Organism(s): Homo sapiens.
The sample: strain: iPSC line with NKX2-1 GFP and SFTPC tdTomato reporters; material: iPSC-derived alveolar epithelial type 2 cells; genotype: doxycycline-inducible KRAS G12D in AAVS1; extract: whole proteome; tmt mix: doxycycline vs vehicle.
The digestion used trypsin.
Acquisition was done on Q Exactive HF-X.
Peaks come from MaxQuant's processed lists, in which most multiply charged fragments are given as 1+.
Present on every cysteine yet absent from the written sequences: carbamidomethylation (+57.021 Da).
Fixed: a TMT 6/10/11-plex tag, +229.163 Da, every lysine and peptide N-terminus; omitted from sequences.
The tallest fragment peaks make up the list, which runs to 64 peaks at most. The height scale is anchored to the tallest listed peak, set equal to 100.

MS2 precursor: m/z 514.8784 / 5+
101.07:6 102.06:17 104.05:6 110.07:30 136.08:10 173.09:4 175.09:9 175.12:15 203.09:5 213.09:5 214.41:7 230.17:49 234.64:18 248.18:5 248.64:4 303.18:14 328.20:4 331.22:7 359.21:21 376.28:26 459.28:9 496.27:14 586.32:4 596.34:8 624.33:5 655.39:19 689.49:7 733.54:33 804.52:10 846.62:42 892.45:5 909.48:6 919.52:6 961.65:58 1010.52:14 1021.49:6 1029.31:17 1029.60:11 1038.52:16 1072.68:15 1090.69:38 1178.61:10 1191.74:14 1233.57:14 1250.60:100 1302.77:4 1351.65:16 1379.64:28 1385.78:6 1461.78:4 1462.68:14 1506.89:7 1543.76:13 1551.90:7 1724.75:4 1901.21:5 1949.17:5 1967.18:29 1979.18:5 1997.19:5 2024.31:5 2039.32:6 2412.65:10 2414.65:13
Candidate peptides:
  EHQEREPDETEDIKK [0.99]
Molecular formula: C101[13C]12H183N26[15N]3O38
Monoisotopic mass: 2569.3592 Da
Explained intensity: 67%
Protein match: Ribonuclease 3 (DROSHA, Q9NRR4)
Precursor neutral mass: 2569.356 Da
Stretches of unproven order: E4-R5, P7-D8
Fragment ions:
- y1+, 376.28
- y2+, 733.54
- y3+, 846.62
- y4+, 961.65
- y5+, 1090.69
- y6+, 1191.74
- b1+, 359.21
- b2+, 496.27
- b2++, 248.64
- b3+, 624.33
- b5+, 909.48
- b6+, 1038.52
- b8+, 1250.60
- b9+, 1379.64
- b12+, 1724.75
- y5-H2O+, 1072.68
- y7-H2O+, 1302.77
- b5-NH3+, 892.45
- b6-NH3+, 1021.49
- b8-NH3+, 1233.57
- b10-H2O+, 1462.68
- a1+, 331.22
- a3+, 596.34
- a6+, 1010.52
- a9+, 1351.65
- int. PD, 213.09
- immonium Q, 101.07
- immonium E, 102.06
- immonium H, 110.07
- cleaved tag, 230.17